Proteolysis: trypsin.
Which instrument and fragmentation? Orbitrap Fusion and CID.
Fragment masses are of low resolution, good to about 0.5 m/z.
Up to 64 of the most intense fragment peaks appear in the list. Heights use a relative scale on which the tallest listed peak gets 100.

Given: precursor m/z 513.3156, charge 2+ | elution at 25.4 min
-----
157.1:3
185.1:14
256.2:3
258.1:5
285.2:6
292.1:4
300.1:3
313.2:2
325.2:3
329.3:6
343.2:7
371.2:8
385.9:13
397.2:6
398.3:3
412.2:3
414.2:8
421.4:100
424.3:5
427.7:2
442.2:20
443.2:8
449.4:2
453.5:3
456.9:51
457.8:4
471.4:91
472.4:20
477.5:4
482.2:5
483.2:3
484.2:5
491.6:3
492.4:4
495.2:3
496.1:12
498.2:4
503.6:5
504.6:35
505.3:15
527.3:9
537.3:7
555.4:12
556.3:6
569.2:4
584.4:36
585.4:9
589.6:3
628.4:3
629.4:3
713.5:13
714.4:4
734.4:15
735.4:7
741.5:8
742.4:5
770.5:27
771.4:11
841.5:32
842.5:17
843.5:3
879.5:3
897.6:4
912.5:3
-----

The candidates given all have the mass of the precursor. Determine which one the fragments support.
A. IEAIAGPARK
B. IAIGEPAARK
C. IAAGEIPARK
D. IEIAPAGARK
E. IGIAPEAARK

IAAGEIPARK, candidate C. The counts of b and y ions that match are 8 for A, 7 for B, 15 for C, 5 for D and 5 for E.

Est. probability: 99%
Peak labels: a2 at 157.1; b2 at 185.1; b3 at 256.2; b4 at 313.2; y7^2+ at 385.9; y8^2+ at 421.4; b5-H2O at 424.3; b5 at 442.2; b5 iso1 at 443.2; y9^2+ at 456.9; y4 at 471.4; y4 iso1 at 472.4; prec-H2O^2+ at 504.6; b6-H2O at 537.3; b6 at 555.4; y5 at 584.4; y5 iso1 at 585.4; y6 at 713.5; y6 iso1 at 714.4; y7 at 770.5; y7 iso1 at 771.4; y8 at 841.5; y8 iso1 at 842.5; b9 at 879.5; y9 at 912.5